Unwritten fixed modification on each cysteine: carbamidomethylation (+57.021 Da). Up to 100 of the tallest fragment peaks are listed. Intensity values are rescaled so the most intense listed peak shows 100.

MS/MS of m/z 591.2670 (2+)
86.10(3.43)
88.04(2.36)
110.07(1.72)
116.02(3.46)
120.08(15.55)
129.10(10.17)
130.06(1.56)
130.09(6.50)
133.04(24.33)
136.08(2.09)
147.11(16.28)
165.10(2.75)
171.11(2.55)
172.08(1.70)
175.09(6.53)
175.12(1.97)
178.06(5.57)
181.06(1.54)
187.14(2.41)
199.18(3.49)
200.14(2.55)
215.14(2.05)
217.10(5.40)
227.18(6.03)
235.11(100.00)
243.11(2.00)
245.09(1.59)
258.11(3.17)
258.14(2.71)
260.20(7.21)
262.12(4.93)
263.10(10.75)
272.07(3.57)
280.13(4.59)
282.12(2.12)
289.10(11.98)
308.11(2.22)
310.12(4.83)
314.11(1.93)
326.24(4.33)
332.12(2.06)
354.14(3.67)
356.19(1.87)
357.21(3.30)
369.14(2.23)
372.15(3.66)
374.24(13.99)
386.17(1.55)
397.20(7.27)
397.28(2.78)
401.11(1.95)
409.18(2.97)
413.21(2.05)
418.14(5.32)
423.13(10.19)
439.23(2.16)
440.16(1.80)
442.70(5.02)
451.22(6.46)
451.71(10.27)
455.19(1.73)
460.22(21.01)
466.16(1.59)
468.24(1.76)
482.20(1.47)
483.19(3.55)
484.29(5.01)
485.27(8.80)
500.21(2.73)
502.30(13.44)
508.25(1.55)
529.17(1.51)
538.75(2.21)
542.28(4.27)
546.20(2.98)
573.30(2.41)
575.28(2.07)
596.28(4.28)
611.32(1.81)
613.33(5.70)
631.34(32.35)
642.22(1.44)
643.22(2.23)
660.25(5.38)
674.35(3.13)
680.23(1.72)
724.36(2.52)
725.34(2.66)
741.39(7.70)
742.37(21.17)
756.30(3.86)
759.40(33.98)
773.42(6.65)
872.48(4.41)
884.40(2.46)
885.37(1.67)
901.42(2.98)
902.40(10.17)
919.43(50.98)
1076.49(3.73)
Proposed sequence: DFCQEQNIK
Confidence: 0.99
Modifications: only the fixed ones
Molecular formula: C49H76N14O18S
Calculated mass: 1180.5183 Da
Mass error: +1.0 ppm
Explained intensity: 73%
Backbone bonds with an ion: 7 of 8
Protein: 3-isopropylmalate dehydratase large subunit (KIW84_063459, A0A9D4W7R0)
Species: Pisum sativum
Order not shown by the fragments: D1-F2
Identified fragments: 86.10 imm. L/I, 88.04 a1, 120.08 imm. F, 129.10 y1-H2O, 130.09 y1-NH3, 133.04 imm. C(cam), 147.11 y1, 235.11 a2, 243.11 internal-QN, 245.09 b2-H2O, 258.11 internal-QE, 260.20 y2, 263.10 b2, 289.10 internal-CQ, 308.11 internal-FC, 354.14 internal-EQN-H2O, 356.19 internal-QNI, 357.21 y3-NH3, 372.15 internal-EQN, 374.24 y3, 386.17 internal-QEQ, 418.14 internal-CQE, 423.13 b3, 451.22 y7-H2O 2+, 451.71 y7-NH3 2+, 460.22 y7 2+, 484.29 y4-H2O, 485.27 y4-NH3, 500.21 internal-QEQN, 502.30 y4, 546.20 internal-CQEQ, 613.33 y5-H2O, 631.34 y5, 680.23 b5, 741.39 y6-H2O, 742.37 y6-NH3, 759.40 y6, 901.42 y7-H2O, 902.40 y7-NH3, 919.43 y7

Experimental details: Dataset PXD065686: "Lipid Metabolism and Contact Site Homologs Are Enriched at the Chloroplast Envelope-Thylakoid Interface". The sample was sourced from Lathyrus oleraceus. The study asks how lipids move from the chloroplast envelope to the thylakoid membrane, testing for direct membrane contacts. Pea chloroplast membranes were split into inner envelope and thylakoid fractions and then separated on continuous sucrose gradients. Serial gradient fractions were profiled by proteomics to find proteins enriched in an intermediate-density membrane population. Sample details: material: chloroplast membrane fraction; extract: sucrose gradient membrane fraction, in-gel tryptic digest. Enzyme: trypsin. Note that the instrument was Orbitrap Eclipse.